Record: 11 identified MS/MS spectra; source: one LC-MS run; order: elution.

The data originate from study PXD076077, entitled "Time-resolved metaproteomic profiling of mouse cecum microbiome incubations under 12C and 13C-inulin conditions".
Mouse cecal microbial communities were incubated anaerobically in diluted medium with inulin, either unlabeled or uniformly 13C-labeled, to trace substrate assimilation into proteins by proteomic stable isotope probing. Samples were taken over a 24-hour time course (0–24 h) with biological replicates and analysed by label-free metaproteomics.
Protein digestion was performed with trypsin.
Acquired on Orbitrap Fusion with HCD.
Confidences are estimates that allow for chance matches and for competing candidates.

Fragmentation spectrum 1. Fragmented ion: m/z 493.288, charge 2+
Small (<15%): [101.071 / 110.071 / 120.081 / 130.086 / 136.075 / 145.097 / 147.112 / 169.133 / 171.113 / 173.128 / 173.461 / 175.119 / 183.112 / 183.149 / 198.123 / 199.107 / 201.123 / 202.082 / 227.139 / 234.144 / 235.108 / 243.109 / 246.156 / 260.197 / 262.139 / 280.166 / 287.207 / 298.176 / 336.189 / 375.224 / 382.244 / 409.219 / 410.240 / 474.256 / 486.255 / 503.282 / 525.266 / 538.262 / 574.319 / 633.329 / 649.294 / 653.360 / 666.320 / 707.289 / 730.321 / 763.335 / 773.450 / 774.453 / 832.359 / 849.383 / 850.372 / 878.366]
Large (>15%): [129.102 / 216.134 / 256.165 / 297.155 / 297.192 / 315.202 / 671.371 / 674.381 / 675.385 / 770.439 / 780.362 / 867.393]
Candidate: SKVPAQLDK
Estimated probability: 0.99
Next best: none close
PTMs: none
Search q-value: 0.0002
Residues the ladder does not order: S1-K2
Annotated peaks: 101.071 = immonium Q, 129.102 = y1-H2O+, 130.086 = y1-NH3+, 147.112 = y1+, 198.123 = b2-H2O+, 199.107 = b2-NH3+, 216.134 = b2+, 262.139 = y2+, 287.207 = a3+, 297.155 = internal PAQ, 297.192 = b3-H2O+, 298.176 = b3-NH3+, 315.202 = b3+, 336.189 = y6++, 375.224 = y3+, 410.240 = internal PAQL, 486.255 = y4-NH3+, 503.282 = y4+, 525.266 = internal PAQLD, 574.319 = y5+, 653.360 = y6-H2O+, 671.371 = y6+, 770.439 = y7+

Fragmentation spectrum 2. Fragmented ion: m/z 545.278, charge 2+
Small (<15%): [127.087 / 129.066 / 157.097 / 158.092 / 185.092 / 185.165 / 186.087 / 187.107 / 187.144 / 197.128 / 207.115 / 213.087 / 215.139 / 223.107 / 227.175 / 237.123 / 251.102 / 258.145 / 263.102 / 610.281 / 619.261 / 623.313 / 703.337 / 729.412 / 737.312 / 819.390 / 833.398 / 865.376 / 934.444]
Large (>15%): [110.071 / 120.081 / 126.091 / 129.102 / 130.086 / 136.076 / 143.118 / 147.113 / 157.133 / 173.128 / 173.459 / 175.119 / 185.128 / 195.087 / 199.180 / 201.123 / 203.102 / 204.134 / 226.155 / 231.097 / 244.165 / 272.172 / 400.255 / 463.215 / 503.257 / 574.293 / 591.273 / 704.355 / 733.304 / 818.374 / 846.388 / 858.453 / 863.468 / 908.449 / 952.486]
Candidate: HGFYNNIPK
Estimated probability: 0.99
Next best: none close
PTMs: none
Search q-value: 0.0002
Residues the ladder does not order: F3-N5
Annotated peaks: 110.071 = immonium H, 120.081 = immonium F, 129.102 = y1-H2O+, 130.086 = y1-NH3+, 136.076 = immonium Y, 147.113 = y1+, 195.087 = b2+, 226.155 = y2-H2O+, 244.165 = y2+, 463.215 = b8-H2O++, 619.261 = b5+, 733.304 = b6+, 846.388 = b7+, 952.486 = y8+
Likely also present: GVTELSAEER (2+), giving 157.097 = b2+, 175.119 = y1+, 258.145 = b3+, 591.273 = y5+, 704.355 = y6+, 833.398 = y7+, 934.444 = y8+

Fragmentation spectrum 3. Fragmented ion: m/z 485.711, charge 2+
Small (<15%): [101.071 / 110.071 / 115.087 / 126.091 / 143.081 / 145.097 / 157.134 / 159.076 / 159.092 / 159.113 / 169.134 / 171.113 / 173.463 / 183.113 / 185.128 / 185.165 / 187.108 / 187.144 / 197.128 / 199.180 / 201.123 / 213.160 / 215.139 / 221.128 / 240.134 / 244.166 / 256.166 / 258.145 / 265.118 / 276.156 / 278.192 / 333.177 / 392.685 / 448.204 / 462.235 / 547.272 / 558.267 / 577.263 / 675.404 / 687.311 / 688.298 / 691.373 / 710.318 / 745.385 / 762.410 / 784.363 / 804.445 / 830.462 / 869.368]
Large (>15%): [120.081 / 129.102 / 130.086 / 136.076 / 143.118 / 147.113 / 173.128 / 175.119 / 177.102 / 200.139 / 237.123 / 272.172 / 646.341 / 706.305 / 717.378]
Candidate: TYEDWEK
Estimated probability: 0.99
Next best: none close
PTMs: none
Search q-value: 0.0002
Residues the ladder does not order: none
Annotated peaks: 129.102 = y1-H2O+, 130.086 = y1-NH3+, 136.076 = immonium Y, 147.113 = y1+, 159.092 = immonium W, 237.123 = a2+, 258.145 = y2-H2O+, 265.118 = b2+, 276.156 = y2+, 462.235 = y3+, 577.263 = y4+, 688.298 = y5-H2O+, 706.305 = y5+, 869.368 = y6+

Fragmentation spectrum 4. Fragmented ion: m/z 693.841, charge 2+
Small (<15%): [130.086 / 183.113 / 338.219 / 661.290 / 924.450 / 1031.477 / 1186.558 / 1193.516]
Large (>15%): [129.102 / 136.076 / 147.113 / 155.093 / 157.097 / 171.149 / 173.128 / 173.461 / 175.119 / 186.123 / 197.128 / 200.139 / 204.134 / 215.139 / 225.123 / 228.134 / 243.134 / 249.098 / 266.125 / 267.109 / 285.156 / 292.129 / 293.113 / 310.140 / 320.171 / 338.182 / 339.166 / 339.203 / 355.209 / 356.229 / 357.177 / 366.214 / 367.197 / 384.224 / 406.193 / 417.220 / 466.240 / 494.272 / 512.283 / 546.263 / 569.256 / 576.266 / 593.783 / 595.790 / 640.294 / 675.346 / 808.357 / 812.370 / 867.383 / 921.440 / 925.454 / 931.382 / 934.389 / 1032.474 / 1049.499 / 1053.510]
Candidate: SIHQIFDEQNR
Estimated probability: 0.99
Next best: none close
PTMs: none
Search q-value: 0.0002
Residues the ladder does not order: S1-I2, Q9-N10
Annotated peaks: 173.128 = a2+, 175.119 = y1+, 183.113 = b2-H2O+, 320.171 = b3-H2O+, 338.182 = b3+, 417.220 = y3+, 466.240 = b4+, 546.263 = y4+, 593.783 = y9++, 661.290 = y5+, 808.357 = y6+, 921.440 = y7+, 1032.474 = y8-NH3+, 1049.499 = y8+, 1186.558 = y9+
Likely also present: ELNVGSM(ox)AYSDGK (2+), giving 147.113 = y1+, 204.134 = y2+, 243.134 = b2+, 357.177 = b3+, 406.193 = y4+, 569.256 = y5+, 640.294 = y6+, 931.382 = y9+

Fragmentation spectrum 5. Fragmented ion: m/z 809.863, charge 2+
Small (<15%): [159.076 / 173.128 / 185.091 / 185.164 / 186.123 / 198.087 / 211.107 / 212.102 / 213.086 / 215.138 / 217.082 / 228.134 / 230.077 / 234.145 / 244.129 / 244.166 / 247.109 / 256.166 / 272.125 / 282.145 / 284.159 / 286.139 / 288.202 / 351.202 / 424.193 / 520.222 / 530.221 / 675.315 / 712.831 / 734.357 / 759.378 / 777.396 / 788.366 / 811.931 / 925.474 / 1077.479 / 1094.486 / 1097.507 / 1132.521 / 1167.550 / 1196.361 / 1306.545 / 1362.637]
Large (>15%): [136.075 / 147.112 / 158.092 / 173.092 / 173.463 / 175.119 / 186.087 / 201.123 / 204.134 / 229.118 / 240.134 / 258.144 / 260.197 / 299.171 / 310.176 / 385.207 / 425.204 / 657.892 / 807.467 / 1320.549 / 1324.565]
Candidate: NAIDQDNNLTDEEK
Estimated probability: 0.90
Next best: none close
PTMs: none
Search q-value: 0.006
Residues the ladder does not order: N1-A2, D4-Q5, D6-N8, L9-T10, D11-E13
Annotated peaks: 147.112 = y1+, 158.092 = a2+, 186.087 = b2+, 258.144 = y2-H2O+, 282.145 = b3-NH3+, 299.171 = b3+, 520.222 = y4+, 734.357 = y6+, 1077.479 = y9+, 1320.549 = y11+

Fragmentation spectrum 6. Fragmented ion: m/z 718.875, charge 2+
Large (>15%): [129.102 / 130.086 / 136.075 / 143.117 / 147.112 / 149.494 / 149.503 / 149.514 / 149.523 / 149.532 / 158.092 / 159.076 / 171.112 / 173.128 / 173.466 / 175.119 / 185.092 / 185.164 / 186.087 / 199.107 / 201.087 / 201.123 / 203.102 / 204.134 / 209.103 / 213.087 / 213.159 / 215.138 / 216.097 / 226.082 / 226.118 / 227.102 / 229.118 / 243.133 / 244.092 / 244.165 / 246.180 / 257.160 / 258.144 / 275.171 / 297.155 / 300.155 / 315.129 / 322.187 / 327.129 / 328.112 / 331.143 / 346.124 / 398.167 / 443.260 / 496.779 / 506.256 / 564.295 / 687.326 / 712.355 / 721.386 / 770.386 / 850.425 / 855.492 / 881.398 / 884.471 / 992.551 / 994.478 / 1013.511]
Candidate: ESEVHADLLPAQK
Estimated probability: 0.99
Next best: none close
PTMs: none
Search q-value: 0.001
Residues the ladder does not order: E1-E3, A6-L8, P10-A11
Annotated peaks: 129.102 = y1-H2O+, 130.086 = y1-NH3+, 147.112 = y1+, 257.160 = y2-H2O+, 258.144 = y2-NH3+, 275.171 = y2+, 297.155 = internal PAQ, 300.155 = internal ADL, 328.112 = b3-H2O+, 346.124 = b3+, 443.260 = y4+, 496.779 = y9++, 855.492 = y8+, 881.398 = b8+, 992.551 = y9+, 994.478 = b9+

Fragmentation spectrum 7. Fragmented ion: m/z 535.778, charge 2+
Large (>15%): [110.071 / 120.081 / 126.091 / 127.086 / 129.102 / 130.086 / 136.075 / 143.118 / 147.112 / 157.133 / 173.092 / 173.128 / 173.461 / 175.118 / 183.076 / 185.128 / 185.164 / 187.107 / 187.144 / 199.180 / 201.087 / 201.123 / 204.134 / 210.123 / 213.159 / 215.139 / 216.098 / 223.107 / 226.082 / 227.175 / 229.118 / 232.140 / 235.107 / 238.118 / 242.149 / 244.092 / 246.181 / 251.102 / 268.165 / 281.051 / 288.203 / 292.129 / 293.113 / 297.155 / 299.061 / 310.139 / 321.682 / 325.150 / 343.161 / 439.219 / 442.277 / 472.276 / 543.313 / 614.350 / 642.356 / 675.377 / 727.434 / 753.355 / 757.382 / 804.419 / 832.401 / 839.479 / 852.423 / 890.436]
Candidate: EAIDPALEGR
Estimated probability: 0.90
Next best: none close
PTMs: none
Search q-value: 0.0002
Residues the ladder does not order: E1-A2, P5-E8
Annotated peaks: 173.092 = a2+, 175.118 = y1+, 183.076 = b2-H2O+, 201.087 = b2+, 232.140 = y2+, 321.682 = y6++, 642.356 = y6+, 757.382 = y7+

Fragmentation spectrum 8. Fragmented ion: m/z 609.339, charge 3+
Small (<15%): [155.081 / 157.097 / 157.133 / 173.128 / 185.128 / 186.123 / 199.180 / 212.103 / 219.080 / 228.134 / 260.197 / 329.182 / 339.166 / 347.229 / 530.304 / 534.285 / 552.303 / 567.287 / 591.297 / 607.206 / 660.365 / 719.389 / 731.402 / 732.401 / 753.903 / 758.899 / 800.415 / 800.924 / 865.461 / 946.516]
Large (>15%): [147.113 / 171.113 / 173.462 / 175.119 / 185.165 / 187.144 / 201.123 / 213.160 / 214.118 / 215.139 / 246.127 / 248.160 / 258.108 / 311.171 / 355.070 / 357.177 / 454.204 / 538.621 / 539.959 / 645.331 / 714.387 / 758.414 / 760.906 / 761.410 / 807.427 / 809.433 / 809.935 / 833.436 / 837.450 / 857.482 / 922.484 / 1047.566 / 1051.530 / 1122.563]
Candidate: LVPGNGQITINKEDVTK
Estimated probability: 0.99
Next best: none close
PTMs: none
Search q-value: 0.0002
Residues the ladder does not order: L1-V2, G4-I8, E13-D14
Annotated peaks: 147.113 = y1+, 185.165 = a2+, 213.160 = b2+, 248.160 = y2+, 311.171 = internal TIN-H2O, 329.182 = internal TIN, 347.229 = y3+, 454.204 = internal PGNGQ, 538.621 = y15+++, 567.287 = internal PGNGQI, 591.297 = y5+, 719.389 = y6+, 758.899 = y14++, 807.427 = y15++, 833.436 = y7+, 946.516 = y8+, 1047.566 = y9+

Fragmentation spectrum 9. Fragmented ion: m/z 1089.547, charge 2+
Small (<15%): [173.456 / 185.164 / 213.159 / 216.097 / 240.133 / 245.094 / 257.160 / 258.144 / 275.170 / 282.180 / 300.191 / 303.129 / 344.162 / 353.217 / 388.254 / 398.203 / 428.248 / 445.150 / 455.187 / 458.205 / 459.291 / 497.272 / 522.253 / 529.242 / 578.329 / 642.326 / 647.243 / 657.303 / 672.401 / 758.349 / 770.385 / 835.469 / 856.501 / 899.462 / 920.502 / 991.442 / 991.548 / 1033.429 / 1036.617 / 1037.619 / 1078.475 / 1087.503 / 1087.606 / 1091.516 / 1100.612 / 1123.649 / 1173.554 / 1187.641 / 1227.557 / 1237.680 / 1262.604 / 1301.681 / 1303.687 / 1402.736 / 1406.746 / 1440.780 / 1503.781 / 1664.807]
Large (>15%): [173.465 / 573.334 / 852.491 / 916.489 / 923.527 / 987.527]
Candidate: IVSAGSC(cam)TTNSLAPM(ox)VNALQK
Estimated probability: 0.99
Next best: none close
PTMs: carbamidomethylation on C7 and oxidation on M15
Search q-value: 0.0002
Residues the ladder does not order: I1-V2, A4-G5, S6-C7, P14-M15, Q20-K21
Annotated peaks: 185.164 = a2+, 213.159 = b2+, 216.097 = internal TN, 245.094 = internal PM(ox), 257.160 = y2-H2O+, 258.144 = y2-NH3+, 275.170 = y2+, 282.180 = b3-H2O+, 300.191 = b3+, 303.129 = internal TNS, 344.162 = internal PM(ox)V, 353.217 = b4-H2O+, 388.254 = y3+, 428.248 = b5+, 458.205 = internal PM(ox)VN, 459.291 = y4+, 497.272 = b6-H2O+, 529.242 = internal PM(ox)VNA, 573.334 = y5+, 642.326 = internal PM(ox)VNAL, 657.303 = b7-H2O+, 672.401 = y6+, 758.349 = b8-H2O+, 852.491 = y8-CH4SO+, 899.462 = y8-NH3+, 916.489 = y8+, 923.527 = y9-CH4SO+, 987.527 = y9+, 991.442 = b10+, 1036.617 = y10-CH4SO+, 1078.475 = b11+, 1100.612 = y10+, 1123.649 = y11-CH4SO+, 1173.554 = b12-H2O+, 1187.641 = y11+, 1237.680 = y12-CH4SO+, 1262.604 = b13+, 1301.681 = y12+, 1402.736 = y13+, 1503.781 = y14+

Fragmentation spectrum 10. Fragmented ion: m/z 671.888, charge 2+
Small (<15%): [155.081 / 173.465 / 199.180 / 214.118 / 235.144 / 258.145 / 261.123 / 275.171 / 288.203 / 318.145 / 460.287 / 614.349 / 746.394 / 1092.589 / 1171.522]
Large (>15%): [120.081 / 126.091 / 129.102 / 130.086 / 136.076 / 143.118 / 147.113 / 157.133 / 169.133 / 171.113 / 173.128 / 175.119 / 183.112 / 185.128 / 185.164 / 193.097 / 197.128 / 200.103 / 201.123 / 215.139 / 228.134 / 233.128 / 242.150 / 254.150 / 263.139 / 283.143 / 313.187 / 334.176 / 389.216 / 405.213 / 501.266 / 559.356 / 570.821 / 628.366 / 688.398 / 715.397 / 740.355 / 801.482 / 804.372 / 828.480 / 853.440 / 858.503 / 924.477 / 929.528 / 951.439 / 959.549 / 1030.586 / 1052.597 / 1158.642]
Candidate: ALQATGLEVTAIR
Estimated probability: 0.99
Next best: none close
PTMs: none
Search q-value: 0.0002
Residues the ladder does not order: A1-L2, T10-A11
Annotated peaks: 157.133 = a2+, 175.119 = y1+, 185.128 = b2+, 288.203 = y2+, 313.187 = b3+, 460.287 = y4+, 559.356 = y5+, 570.821 = y11-H2O++, 688.398 = y6+, 801.482 = y7+, 858.503 = y8+, 959.549 = y9+, 1030.586 = y10+, 1158.642 = y11+

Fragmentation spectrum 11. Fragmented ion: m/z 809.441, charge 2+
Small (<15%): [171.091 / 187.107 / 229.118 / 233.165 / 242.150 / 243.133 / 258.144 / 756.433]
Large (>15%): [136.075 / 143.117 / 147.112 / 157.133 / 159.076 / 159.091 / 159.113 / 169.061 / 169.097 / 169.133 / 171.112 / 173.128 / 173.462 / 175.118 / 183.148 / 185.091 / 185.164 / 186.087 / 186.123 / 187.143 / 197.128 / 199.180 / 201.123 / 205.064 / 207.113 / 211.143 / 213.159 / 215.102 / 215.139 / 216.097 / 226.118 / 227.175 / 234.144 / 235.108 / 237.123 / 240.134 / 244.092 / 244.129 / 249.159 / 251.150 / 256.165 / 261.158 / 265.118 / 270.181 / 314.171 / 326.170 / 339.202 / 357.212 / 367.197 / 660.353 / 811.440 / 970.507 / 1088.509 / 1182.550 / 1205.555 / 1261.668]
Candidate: KDLPDILYPTLDSK
Estimated probability: 0.90
Next best: none close
PTMs: none
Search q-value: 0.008
Residues the ladder does not order: K1-D2, P4-Y8, P9-D12
Annotated peaks: 136.075 = immonium Y, 147.112 = y1+, 226.118 = b2-H2O+, 234.144 = y2+, 244.129 = b2+, 339.202 = b3-H2O+, 357.212 = b3+, 660.353 = y6+, 1261.668 = y11+